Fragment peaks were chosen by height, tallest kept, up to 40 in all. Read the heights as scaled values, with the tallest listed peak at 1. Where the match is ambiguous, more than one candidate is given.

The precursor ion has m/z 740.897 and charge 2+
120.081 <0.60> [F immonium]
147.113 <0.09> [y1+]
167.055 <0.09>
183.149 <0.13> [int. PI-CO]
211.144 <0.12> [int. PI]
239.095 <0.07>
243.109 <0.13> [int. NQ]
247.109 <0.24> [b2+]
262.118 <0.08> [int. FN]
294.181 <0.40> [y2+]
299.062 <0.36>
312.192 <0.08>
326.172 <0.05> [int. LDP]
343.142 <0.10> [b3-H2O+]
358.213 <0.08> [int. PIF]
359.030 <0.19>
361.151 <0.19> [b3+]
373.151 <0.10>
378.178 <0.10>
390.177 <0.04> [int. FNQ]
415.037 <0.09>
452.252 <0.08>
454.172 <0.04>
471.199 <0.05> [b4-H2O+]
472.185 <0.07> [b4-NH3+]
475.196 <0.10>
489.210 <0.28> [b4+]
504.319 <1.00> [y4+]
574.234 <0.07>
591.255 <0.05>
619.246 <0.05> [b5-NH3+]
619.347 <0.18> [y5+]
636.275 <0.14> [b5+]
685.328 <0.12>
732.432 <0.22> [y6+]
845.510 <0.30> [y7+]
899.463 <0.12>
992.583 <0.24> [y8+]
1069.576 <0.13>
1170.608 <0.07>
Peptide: [+27.9949]-AFNQFILDPIFK - 80%

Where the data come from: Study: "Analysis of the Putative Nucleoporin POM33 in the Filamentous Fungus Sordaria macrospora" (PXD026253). Organism(s): Sordaria macrospora. Sample conditions: material: mycelium; medium: biomalt maize medium (BMM), liquid; time: 3 days growth; extract: anti-TagRFP-T pulldown, in-gel tryptic digest. The proteins had been digested by trypsin. The measurements were made on Q Exactive HF. Note that fragments of known charge are reported as if singly charged.